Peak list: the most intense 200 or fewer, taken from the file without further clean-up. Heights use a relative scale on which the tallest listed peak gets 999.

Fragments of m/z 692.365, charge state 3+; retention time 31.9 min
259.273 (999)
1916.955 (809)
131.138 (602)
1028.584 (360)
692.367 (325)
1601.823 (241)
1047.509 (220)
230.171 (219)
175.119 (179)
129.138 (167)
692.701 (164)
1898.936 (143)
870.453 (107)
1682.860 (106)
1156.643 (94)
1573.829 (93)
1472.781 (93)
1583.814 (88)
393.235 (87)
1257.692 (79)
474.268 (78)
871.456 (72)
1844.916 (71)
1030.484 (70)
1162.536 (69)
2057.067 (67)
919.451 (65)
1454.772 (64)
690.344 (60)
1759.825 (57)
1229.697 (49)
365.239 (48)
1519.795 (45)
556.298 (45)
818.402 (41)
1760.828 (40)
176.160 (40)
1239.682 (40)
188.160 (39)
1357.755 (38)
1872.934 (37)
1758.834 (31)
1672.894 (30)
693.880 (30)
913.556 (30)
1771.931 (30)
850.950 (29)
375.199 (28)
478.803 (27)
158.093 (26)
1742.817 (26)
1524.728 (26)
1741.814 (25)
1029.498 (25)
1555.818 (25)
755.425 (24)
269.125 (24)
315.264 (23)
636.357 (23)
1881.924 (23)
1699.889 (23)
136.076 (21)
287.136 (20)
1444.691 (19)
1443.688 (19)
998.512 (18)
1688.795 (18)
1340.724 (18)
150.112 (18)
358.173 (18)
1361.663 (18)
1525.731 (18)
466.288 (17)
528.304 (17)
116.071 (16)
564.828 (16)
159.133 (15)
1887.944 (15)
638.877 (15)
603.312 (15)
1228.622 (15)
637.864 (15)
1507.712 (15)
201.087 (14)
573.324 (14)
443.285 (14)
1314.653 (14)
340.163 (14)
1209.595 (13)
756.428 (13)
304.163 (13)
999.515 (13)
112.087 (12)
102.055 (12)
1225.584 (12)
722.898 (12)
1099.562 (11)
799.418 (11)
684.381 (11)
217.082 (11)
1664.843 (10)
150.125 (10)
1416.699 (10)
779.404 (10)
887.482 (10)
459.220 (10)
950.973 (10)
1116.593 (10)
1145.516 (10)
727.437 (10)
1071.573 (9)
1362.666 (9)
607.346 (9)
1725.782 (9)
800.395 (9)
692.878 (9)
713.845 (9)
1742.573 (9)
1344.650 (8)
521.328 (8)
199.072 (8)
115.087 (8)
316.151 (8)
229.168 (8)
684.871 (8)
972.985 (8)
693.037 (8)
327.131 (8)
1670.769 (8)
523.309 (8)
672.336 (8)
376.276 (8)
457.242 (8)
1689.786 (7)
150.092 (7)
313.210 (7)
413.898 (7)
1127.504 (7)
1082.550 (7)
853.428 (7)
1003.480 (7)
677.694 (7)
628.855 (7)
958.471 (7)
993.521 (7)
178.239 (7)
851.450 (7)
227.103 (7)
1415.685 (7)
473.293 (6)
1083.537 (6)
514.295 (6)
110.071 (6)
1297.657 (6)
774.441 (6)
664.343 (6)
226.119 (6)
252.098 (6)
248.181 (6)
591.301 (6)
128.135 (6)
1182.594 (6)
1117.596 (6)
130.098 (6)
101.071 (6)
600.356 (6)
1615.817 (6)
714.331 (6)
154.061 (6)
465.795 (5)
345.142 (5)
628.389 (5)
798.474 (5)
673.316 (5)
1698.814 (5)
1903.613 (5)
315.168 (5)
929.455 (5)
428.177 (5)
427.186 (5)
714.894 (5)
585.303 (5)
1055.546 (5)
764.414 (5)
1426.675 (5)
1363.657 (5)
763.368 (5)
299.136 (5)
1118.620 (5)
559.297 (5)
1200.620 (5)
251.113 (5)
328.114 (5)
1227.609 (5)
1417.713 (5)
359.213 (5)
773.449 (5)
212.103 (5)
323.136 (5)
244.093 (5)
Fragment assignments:
| m/z | ion |
|---|---|
| 175.119 | y1 |
| 304.163 | y2 |
| 375.199 | y3 |
| 474.268 | y4 |
| 603.312 | y5 |
| 690.344 | y6 |
| 818.402 | y7 |
| 919.451 | y8 |
| 1047.509 | y9 |
| 1162.536 | y10 |
| 1519.795 | y11 |
| 1682.860 | y12 |
| 393.235 | b1 |
| 556.298 | b2 |
| 913.556 | b3 |
| 1028.584 | b4 |
| 1156.643 | b5 |
| 1257.692 | b6 |
| 1472.781 | b8 |
| 1601.823 | b9 |
| 850.950 | b10++ |
| 1771.931 | b11 |
| 158.093 | y1-NH3 |
| 287.136 | y2-NH3 |
| 358.173 | y3-NH3 |
| 457.242 | y4-NH3 |
| 585.303 | y5-H2O |
| 672.336 | y6-H2O |
| 673.316 | y6-NH3 |
| 800.395 | y7-H2O |
| 1029.498 | y9-H2O |
| 1030.484 | y9-NH3 |
| 1145.516 | y10-NH3 |
| 1664.843 | y12-H2O |
| 1239.682 | b6-H2O |
| 684.871 | b7-NH3++ |
| 1454.772 | b8-H2O |
| 1583.814 | b9-H2O |
| 365.239 | a1 |
| 528.304 | a2 |
| 1229.697 | a6 |
| 1573.829 | a9 |
| 692.367 | p+++ |
| 199.072 | int SE-H2O |
| 201.087 | int AE |
| 217.082 | int SE |
| 244.093 | int DQ |
| 316.151 | int SEV |
| 327.131 | int DQT-H2O |
| 345.142 | int DQT |
| 473.293 | int K(tmt)D |
| 521.328 | int YK(tmt) |
| 636.357 | int YK(tmt)D |
| 764.414 | int YK(tmt)DQ |
| 101.071 | imm. Q |
| 102.055 | imm. E |
| 112.087 | imm. R-NH3 |
| 136.076 | imm. Y |
| 230.171 | whole tag |
| 128.135 | reporter |
| 129.138 | reporter |
| 131.138 | reporter |
| 692.701 | p+++ iso1 |
| 693.037 | p+++ iso2 |
| 851.450 | b10++ iso1 |
Match: (tmt)-YYK(tmt)DQTQSEVAER [0.99]
PTMs: a TMT 6/10/11-plex tag on the N-terminus and a TMT 6/10/11-plex tag on K3; Calculated monoisotopic mass: 2074.0737 Da; Cleavages seen: 12 of 12; Taxon: Bacillus subtilis; Order taken from the database: none

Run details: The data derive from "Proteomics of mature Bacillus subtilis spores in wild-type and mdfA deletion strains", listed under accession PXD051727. Sample organism: Bacillus subtilis PY79. Experimental condition: strain: PY79; material: mature spores; extract: high pH reversed-phase peptide fraction; fraction: 2. Proteolytic enzyme: trypsin. Spectrometer: Orbitrap Fusion.